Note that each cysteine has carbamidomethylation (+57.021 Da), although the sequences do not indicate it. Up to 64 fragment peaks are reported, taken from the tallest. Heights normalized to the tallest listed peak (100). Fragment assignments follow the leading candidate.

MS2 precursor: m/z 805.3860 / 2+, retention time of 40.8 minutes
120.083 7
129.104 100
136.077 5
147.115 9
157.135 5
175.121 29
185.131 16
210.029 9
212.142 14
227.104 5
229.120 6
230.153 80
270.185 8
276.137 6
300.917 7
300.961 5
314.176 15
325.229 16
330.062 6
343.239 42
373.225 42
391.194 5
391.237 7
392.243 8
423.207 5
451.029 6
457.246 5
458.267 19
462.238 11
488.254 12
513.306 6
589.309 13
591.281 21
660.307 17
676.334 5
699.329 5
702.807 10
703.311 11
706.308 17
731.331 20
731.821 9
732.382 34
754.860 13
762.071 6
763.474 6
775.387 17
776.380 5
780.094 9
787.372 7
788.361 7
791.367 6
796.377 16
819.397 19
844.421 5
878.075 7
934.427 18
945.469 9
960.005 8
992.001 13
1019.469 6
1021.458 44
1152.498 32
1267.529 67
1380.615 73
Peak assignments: 175.121 = y1 +R, 462.238 = y4 +ATD, 591.281 = y5 +E, 706.308 = y6 +D, 819.397 = y7 +I, 934.427 = y8 +D, 1021.458 = y9 +S, 1152.498 = y10 +M, 1267.529 = y11 +D, 1380.615 = y12 +I, 754.860 = y13^2 +K, 230.153 = b2 +TK, 343.239 = b3 +I, 458.267 = b4 +D, 589.309 = b5 +M, 791.367 = b7 +SD, 212.142 = b2-H2O, 325.229 = b3-H2O, 796.377 = precursor-H2O^2, 229.120 = int ID
Top hit: TKIDMSDIDEATDR, 0.99
PTMs: none | Molecular formula: C64H108N18O28S | Share of listed intensity explained: 52% | Backbone bonds with an ion: 11 of 13 | Protein: ATP-dependent zinc metalloprotease FtsH (ftsH, A0A1D2KGM4) | Position in protein: 398-411 | Protein's organism: Brochothrix thermosphacta | Measured neutral mass: 1608.757 Da | Residues whose order the peaks leave open: A11-D13

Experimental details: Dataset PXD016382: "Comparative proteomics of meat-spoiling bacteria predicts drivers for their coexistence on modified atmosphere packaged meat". Sample conditions: material: bacterial cells; medium: meat simulation medium; time: exponential growth phase. Protease: trypsin. Spectra from Q Exactive HF-X, fragmentation method HCD.